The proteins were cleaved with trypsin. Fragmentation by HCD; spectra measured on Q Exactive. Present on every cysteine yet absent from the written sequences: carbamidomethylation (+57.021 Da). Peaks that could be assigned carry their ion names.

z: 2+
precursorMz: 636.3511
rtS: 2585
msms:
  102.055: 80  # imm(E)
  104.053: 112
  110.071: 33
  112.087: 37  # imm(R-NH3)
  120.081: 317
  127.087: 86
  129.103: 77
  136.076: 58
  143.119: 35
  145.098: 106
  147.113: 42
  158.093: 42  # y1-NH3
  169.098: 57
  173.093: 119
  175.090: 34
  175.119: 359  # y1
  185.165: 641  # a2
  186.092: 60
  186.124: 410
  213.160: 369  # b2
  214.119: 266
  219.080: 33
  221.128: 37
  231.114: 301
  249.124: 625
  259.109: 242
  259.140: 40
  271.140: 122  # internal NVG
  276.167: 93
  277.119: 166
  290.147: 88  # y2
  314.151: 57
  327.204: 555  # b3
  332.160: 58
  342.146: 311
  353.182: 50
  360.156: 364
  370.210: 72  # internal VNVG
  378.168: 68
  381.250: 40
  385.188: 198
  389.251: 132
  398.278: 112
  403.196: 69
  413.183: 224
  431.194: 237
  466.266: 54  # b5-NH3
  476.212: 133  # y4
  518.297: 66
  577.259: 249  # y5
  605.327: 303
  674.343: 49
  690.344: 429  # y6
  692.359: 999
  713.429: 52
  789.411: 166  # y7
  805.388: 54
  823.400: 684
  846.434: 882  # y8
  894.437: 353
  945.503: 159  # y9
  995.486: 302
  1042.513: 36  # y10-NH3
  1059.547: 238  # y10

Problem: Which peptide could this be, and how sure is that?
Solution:
- LVNVGVLTGEDR | near certain, 99%
Another precursor seems to contribute: EFTAMSSELTR, 2+, precursor 636.30. Ions: 276.167 (y2); 277.119 (b2); 378.168 (b3); 389.251 (y3); 518.297 (y4); 605.327 (y5); 692.359 (y6); 823.400 (y7); 894.437 (y8); 995.486 (y9)